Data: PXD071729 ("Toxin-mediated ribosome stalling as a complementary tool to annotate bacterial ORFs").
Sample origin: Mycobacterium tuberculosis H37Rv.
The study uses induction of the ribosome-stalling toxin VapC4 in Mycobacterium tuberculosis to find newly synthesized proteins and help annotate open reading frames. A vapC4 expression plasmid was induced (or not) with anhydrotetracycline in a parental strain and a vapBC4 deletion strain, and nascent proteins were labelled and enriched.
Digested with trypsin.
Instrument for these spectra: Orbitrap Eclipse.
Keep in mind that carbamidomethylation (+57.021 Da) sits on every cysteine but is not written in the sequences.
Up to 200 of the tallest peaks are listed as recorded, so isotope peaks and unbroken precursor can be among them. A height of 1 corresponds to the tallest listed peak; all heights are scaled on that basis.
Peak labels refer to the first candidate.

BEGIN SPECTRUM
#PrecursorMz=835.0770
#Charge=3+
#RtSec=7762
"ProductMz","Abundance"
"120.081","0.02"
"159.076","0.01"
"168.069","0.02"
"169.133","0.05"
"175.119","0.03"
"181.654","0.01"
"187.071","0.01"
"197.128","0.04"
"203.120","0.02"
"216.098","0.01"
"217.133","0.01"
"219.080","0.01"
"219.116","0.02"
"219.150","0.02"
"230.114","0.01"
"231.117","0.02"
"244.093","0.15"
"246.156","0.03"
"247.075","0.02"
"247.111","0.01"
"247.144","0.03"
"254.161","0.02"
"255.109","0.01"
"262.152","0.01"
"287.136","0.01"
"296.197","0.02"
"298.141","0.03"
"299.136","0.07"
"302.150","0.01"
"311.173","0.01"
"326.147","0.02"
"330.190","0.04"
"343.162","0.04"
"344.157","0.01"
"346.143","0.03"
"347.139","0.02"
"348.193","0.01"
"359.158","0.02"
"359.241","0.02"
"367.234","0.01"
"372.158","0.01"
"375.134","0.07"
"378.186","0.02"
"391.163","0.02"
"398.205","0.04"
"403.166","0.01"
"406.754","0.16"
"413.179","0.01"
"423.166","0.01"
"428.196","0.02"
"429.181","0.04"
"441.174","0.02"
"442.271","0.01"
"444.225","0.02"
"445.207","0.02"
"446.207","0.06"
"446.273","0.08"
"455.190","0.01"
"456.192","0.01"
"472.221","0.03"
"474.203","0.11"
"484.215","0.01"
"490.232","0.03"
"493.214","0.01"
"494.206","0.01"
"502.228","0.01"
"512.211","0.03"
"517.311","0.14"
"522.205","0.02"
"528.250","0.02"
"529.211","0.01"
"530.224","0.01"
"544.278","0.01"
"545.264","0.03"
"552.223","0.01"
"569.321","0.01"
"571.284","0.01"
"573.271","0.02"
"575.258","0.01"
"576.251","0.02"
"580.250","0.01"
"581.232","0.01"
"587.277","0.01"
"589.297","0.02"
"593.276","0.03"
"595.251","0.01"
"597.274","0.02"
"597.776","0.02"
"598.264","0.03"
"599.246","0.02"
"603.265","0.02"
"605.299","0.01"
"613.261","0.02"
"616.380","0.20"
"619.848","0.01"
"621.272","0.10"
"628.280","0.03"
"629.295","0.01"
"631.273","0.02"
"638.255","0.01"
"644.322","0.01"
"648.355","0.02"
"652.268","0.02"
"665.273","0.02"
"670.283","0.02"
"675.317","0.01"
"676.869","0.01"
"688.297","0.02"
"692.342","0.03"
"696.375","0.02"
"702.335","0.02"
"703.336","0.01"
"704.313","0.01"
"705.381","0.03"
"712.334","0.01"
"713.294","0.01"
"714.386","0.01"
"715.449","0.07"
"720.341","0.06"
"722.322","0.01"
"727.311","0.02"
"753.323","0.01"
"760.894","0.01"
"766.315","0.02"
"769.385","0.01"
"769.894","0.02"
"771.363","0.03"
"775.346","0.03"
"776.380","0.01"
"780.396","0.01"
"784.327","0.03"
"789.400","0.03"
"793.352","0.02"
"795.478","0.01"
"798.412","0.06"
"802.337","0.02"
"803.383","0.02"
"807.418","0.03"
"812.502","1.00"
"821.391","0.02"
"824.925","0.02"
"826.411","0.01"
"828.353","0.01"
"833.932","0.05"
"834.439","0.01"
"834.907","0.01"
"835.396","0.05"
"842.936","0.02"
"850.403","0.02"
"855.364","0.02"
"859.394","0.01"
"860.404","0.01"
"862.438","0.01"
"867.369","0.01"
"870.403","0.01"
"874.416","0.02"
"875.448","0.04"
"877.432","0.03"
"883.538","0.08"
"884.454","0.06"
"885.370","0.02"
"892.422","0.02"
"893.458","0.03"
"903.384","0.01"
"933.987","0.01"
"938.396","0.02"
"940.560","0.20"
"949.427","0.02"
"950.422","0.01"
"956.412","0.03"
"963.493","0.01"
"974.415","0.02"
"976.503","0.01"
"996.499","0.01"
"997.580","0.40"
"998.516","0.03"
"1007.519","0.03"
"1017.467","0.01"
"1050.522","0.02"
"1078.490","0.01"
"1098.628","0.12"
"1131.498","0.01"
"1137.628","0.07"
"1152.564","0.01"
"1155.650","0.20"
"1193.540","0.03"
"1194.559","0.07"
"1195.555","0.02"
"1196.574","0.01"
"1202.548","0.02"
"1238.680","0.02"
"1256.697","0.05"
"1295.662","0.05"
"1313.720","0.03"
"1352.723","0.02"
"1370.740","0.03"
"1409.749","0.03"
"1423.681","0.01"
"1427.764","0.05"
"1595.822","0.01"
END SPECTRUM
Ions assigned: no assignments
Likeliest peptide: unassigned